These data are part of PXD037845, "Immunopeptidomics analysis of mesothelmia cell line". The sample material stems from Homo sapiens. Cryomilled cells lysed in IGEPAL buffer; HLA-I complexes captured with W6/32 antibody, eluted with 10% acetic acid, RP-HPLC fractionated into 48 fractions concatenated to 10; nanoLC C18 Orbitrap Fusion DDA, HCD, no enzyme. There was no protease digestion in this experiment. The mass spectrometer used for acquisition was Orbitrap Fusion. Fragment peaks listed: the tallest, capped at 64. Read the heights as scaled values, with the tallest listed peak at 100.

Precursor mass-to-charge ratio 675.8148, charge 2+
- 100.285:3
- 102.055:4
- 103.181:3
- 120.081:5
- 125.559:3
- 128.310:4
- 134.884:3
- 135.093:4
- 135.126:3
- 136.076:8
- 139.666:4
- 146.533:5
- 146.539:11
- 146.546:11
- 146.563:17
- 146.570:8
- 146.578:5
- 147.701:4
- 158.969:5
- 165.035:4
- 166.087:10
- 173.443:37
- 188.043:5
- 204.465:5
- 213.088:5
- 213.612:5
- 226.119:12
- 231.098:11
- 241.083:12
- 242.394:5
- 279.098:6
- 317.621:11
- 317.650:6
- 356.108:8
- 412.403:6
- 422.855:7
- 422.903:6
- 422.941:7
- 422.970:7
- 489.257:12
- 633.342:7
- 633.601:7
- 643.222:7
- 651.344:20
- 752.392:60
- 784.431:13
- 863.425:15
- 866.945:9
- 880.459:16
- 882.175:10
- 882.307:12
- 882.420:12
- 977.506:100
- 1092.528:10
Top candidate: EEDPQTSREIF - confident
Elemental formula: C57H87N15O23 | Monoisotopic mass: 1349.6099 Da | Share of listed intensity explained: 52% | Cleavages seen: 6 of 10 | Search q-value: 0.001 | Protein match: DNA-dependent protein kinase catalytic subunit (PRKDC, P78527) | Organism: Homo sapiens | Precursor neutral mass: 1349.615 Da | Residues the ladder does not order: S7-I10
Ion assignments:
977.506	y8
752.392	y6
651.344	y5
880.459	y7
863.425	y7-NH3
226.119	internal-PQ
489.257	y8++
241.083	b2-H2O
231.098	a2
1092.528	y9
166.087	y1
356.108	b3-H2O
633.342	y5-H2O
120.081	imm. F
213.088	internal-DP
102.055	a1